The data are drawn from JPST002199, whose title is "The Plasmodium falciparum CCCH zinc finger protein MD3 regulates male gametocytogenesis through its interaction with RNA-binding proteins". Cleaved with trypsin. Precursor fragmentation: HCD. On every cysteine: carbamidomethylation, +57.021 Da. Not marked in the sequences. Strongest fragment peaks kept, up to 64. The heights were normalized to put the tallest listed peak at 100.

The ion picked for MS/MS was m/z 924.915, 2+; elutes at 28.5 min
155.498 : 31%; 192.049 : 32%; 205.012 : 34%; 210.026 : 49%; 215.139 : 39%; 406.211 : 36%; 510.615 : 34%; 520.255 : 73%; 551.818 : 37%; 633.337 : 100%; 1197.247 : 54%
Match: ELDNNENNCILNCVK
Reliability: about even, 60%
Other candidates: none found
Measured neutral mass: 1847.815 Da
Matched peaks:
- 633.337: y5
- 520.255: y4
- 215.139: a2
- 406.211: y3